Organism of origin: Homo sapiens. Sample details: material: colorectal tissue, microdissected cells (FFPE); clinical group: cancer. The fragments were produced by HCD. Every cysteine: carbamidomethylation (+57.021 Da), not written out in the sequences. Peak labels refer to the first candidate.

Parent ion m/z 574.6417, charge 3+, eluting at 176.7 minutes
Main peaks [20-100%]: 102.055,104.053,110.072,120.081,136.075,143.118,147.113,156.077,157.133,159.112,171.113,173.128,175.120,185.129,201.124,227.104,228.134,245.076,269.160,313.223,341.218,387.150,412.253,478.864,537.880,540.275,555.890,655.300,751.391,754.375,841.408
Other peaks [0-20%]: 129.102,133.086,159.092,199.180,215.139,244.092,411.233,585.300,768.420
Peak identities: 156.077 is y1 | 269.160 is y2 | 411.233 is y4 | 540.275 is y5 | 655.300 is y6 | 754.375 is y7 | 841.408 is y8 | 171.113 is b2 | 228.134 is b3 | 341.218 is b4 | 768.420 is b8 | 751.391 is b8-NH3 | 143.118 is a2 | 313.223 is a4 | 387.150 is int DEAA | 412.253 is int ILAN | 102.055 is imm E | 110.072 is imm H
Leading candidate: IGGILANELSVDEAALH (prob. 99%)
Modified residues: none; Chemical formula: C75H124N20O26; Theoretical neutral mass: 1720.8996 Da; Mass error: +2.1 ppm; Neutral mass: 1720.903 Da